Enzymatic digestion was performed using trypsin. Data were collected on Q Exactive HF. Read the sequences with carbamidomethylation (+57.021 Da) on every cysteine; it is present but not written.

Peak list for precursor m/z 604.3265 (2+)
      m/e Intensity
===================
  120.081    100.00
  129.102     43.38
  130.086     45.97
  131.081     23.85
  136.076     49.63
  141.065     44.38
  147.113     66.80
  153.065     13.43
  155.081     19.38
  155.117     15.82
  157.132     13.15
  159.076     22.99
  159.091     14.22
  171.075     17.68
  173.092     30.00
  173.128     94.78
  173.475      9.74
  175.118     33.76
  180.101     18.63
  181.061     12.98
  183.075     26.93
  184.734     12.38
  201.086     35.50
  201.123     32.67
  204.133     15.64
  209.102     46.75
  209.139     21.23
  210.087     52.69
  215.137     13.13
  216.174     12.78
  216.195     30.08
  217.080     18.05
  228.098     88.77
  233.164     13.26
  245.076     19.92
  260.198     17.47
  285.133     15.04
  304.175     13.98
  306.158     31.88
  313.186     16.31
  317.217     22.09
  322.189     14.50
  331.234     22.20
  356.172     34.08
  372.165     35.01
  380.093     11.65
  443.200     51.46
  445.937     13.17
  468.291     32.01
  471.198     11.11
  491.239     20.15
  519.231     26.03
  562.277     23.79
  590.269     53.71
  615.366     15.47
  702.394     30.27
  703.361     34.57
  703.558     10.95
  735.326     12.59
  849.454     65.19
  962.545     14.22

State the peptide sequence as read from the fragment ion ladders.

Precursor m/z = 604.3265, charge = 2+, neutral mass = 1206.638 Da.

y ions read from the C-terminal end; the starting point is water plus a proton (19.018):
y1 147.113: +128.095 = K
y2 260.198: +113.085 = L/I
y3 331.234: +71.036 = A
y4 468.291: +137.057 = H
y5 615.366: +147.075 = F
y6 702.394: +87.028 = S
y7 849.454: +147.060 = F
y8 962.545: +113.091 = L/I
Last y -> MH+ (whole peptide): 245.10 = a mass that would fit M + N

Combined: [gap 245.10]LFSFHALK. These steps give only the mass of each gap. Leu and Ile weigh the same, so both are written L.

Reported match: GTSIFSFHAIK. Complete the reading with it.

GTS accounts for the 245.10 gap (calc. 245.101).
Calculated mass 1206.640 Da; observed 1206.638 Da.

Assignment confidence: high, 99%
What each peak is: 120.081 = Imm-F, 129.102 = y1-H2O, 130.086 = y1-NH3, 131.081 = a2, 141.065 = b2-H2O, 147.113 = y1, 159.076 = b2, 228.098 = b3-H2O, 260.198 = y2, 322.189 = int HAI, 331.234 = y3, 356.172 = int FHA, 372.165 = int SFH, 443.200 = int SFHA, 468.291 = y4, 519.231 = int FSFH, 615.366 = y5, 702.394 = y6, 849.454 = y7, 962.545 = y8